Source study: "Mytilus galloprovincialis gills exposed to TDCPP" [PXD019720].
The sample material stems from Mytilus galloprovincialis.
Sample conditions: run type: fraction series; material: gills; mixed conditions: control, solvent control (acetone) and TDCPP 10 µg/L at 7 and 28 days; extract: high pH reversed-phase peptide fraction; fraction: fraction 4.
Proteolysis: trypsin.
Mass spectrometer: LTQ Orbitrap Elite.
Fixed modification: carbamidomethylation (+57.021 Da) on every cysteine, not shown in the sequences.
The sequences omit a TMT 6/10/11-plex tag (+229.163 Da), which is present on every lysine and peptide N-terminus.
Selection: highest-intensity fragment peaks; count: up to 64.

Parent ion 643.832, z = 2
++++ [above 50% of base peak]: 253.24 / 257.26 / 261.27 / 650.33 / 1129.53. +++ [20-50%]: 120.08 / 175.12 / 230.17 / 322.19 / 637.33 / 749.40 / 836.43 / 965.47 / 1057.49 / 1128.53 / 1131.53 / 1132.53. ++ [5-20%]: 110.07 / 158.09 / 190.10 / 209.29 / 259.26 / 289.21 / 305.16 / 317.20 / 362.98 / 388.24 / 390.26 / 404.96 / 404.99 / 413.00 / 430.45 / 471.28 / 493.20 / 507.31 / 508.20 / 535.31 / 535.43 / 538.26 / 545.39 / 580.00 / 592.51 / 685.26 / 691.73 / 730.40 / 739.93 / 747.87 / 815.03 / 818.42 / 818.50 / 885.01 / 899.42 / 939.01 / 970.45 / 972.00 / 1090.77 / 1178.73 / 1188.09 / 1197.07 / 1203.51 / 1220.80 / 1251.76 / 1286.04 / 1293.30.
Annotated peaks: 120.08 [immonium F]; 158.09 [y_1-NH3]; 175.12 [y_1]; 230.17 [intact tag]; 289.21 [a_1]; 305.16 [y_2-NH3]; 317.20 [b_1]; 322.19 [y_2]; 388.24 [b_2]; 507.31 [a_3]; 535.31 [b_3]; 538.26 [y_4]; 637.33 [y_5]; 650.33 [b_4]; 749.40 [b_5]; 818.42 [b_6-H2O]; 836.43 [b_6]; 899.42 [y_7]; 965.47 [b_7]; 970.45 [y_8]
Best candidate: SAFDVSEFR (0.99)
Monoisotopic mass: 1285.6506 Da
Intensity explained: 39%
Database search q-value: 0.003
Measured neutral mass: 1285.649 Da
Termini: one end was not made by the enzyme